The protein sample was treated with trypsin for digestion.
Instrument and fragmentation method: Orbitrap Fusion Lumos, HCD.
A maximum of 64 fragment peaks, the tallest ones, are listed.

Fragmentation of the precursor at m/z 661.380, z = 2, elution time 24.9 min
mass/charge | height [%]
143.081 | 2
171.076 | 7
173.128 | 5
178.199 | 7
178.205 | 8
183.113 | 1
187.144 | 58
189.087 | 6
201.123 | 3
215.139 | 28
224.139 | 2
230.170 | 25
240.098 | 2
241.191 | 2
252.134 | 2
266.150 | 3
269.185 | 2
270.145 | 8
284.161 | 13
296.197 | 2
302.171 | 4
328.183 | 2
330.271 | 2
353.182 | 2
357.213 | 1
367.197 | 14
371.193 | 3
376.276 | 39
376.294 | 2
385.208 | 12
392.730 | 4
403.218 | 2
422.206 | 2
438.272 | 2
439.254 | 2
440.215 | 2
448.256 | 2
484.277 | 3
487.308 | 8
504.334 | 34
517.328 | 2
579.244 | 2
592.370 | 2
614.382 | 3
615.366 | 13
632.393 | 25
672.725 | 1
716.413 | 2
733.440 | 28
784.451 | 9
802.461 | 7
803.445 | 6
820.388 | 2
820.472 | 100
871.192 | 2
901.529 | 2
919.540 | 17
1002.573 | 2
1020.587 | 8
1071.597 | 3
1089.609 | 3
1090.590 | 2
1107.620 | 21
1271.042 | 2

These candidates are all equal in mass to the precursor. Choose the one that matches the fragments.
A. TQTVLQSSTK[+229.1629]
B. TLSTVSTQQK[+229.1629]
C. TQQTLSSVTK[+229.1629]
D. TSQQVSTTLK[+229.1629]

B, namely TLSTVSTQQK[+229.1629].

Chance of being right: 0.99
Ion assignments: y5 at 820.472, a2 at 187.144, y1 at 376.276, y2 at 504.334, b2 at 215.139, y4 at 733.440, cleaved tag at 230.170, y3 at 632.393, y8 at 1107.620, y6 at 919.540, b3-H2O at 284.161, y3-NH3 at 615.366, b4-H2O at 385.208, y7 at 1020.587, y2-NH3 at 487.308, y5-H2O at 802.461, int ST-H2O at 171.076, y5-NH3 at 803.445, int ST at 189.087, int LS-CO at 173.128, b3 at 302.171, y8-H2O at 1089.609, y3-H2O at 614.382, b5-H2O at 484.277, int LS at 201.123, y8-NH3 at 1090.590, y4-NH3 at 716.413, y6-H2O at 901.529, y7-H2O at 1002.573, b4 at 403.218, int LS-H2O at 183.113